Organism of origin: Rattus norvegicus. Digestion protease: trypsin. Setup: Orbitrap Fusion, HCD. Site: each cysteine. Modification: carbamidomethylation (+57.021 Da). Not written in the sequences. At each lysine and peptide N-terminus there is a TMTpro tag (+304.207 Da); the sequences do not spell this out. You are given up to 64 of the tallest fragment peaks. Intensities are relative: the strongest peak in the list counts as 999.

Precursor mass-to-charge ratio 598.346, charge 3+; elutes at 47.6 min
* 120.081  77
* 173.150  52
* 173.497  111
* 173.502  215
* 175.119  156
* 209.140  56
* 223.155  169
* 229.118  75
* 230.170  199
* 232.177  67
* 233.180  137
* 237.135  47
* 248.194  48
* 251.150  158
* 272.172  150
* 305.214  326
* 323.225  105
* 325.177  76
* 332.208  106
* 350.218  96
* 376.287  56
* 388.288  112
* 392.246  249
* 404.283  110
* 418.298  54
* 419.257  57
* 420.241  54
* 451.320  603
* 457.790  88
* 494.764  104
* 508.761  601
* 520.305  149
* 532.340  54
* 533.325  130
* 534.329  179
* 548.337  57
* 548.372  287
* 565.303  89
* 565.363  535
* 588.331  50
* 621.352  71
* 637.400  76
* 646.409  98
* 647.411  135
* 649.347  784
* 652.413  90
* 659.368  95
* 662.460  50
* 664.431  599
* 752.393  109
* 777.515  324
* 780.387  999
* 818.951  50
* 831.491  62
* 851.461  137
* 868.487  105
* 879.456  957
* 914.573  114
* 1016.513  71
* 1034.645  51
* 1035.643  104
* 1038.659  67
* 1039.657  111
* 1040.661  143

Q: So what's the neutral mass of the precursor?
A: Mass (neutral) 1792.016 Da, computed as (m/z − 1.00728) × 3.

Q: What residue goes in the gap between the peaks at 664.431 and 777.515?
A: The gap is 113.084, which matches leucine or isoleucine (L/I), residue mass 113.084.

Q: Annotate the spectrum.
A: [(451.320, "y1"), (565.363, "y2"), (664.431, "y3"), (777.515, "y4"), (914.573, "y5"), (457.790, "y5++"), (392.246, "b1"), (520.305, "b2"), (649.347, "b3"), (780.387, "b4"), (879.456, "b5"), (1016.513, "b6"), (508.761, "b6++"), (565.303, "b7++"), (548.337, "y2-NH3"), (621.352, "a3"), (752.393, "a4"), (851.461, "a5"), (209.140, "int(VH-CO)"), (223.155, "int(HL-CO)"), (237.135, "int(VH)"), (251.150, "int(HL)"), (350.218, "int(VHL)"), (305.214, "intact tag")]

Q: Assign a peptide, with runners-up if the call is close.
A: SQEMVHLVNK
Posterior probability: 99%